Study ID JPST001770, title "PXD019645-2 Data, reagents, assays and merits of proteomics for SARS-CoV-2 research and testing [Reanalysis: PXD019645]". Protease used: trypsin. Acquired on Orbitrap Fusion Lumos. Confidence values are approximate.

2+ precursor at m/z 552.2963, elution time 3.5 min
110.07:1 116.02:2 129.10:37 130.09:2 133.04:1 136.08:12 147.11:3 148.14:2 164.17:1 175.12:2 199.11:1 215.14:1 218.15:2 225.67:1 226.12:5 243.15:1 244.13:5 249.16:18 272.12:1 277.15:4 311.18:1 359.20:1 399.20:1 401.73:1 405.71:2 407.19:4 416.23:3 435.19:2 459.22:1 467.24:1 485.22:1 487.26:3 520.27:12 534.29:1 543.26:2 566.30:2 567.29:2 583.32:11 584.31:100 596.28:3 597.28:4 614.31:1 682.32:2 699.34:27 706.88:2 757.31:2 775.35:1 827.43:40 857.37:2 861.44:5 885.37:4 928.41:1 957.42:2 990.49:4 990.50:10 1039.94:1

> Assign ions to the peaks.
y1 +R = 175.12 | y3 +PS = 359.20 | y4 +G = 416.23 | y5 +A = 487.26 | y6 +P = 584.31 | y7 +D = 699.34 | y8 +K = 827.43 | y9 +Y = 990.50 | b2 +LY = 277.15 | b4 +KD = 520.27 | y4-17 = 399.20 | y6-18 = 566.30 | y6-17 = 567.29 | y7-17 = 682.32 | y8-17^2 = 405.71 | a2 = 249.16 | int PAG = 226.12 | int KD = 244.13 | int YKD = 407.19 | Y immonium = 136.08

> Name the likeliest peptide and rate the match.
LYKDPAGPSR - very strong, 99%

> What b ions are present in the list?
b2 and b4.

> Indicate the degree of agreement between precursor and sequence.
The calculated m/z is 552.2958, so the error is +0.9 ppm.

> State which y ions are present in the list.
y1, y3, y4, y5, y6, y7, y8 and y9.

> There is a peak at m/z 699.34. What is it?
That's y7 at m/z 699.34, in other words the last 7 residues (DPAGPSR), charge 1+.